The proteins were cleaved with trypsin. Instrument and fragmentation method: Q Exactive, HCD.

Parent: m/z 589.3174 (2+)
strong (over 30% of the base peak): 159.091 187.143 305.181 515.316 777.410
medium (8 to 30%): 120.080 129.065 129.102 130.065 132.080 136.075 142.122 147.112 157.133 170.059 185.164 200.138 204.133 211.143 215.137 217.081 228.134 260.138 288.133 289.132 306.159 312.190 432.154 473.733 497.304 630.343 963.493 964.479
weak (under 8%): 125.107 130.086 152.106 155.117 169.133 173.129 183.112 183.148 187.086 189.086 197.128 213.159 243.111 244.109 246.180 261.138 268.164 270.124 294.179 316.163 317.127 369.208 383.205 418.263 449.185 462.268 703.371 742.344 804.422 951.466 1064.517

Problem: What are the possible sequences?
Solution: ITWFDPLTGK 0.99

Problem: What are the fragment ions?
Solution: imm W (159.091), y5 (515.316), a2 (187.143), y3 (305.181), y7 (777.410), imm F (120.080), internal-TW-CO (260.138), b2 (215.137), y6 (630.343), y8 (963.493), y1-H2O (129.102), internal-TW (288.133), y1 (147.112), y2 (204.133), y8-NH3++ (473.733), y5-H2O (497.304), internal-PLT (312.190), internal-PL (211.143), y1-NH3 (130.086), internal-PLT-H2O (294.179), b2-H2O (197.128), internal-PL-CO (183.148), b3-H2O (383.205), internal-TW-H2O (270.124), y4 (418.263), internal-PLTG (369.208)